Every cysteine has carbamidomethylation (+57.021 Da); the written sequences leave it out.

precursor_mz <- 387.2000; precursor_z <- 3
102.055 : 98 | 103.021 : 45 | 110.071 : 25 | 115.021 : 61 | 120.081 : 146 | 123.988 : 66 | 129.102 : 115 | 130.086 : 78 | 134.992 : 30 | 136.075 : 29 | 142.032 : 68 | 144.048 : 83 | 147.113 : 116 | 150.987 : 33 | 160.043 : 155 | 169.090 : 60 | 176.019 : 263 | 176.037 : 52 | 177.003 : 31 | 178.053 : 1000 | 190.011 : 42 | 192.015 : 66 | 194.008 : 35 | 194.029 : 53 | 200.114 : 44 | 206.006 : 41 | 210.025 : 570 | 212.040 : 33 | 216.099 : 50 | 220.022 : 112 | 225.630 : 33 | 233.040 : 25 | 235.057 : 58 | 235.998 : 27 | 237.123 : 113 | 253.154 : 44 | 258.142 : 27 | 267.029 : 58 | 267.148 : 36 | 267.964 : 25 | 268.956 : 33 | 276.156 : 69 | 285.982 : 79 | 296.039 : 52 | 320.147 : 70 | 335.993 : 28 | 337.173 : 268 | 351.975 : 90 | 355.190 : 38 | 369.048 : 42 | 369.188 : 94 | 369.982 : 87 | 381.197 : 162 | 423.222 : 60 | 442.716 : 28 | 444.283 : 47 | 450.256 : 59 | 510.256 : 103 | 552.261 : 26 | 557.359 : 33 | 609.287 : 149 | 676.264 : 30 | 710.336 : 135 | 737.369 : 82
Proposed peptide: (carb)-RHLTGEFEK
Confidence in the match: 0.85
Mods: carbamylation on the N-terminus
Elemental formula: C50H78N16O16
Monoisotopic mass: 1158.5782 Da
Cleavages seen: 8 of 8
Protein's organism: Homo sapiens
Stretches of unproven order: none
Identified fragments: imm. E (102.055), imm. H (110.071), imm. F (120.081), y(1)-H2O (129.102), y(1)-NH3 (130.086), y(1) (147.113), b(2)²⁺ (169.090), b(1) (200.114), b(3)²⁺ (225.630), y(2)-H2O (258.142), b(4)-H2O²⁺ (267.148), y(2) (276.156), b(2)-NH3 (320.147), b(2) (337.173), b(6)²⁺ (369.188), p-H2O³⁺ (381.197), y(3) (423.222), b(7)²⁺ (442.716), b(3) (450.256), y(4) (552.261), y(5) (609.287), y(6) (710.336), b(6) (737.369)

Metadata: This one is from Homo sapiens. Sample conditions: genotype: CPE knockout. Peptides were produced with trypsin as the protease. Instrument used: Orbitrap Exploris 480.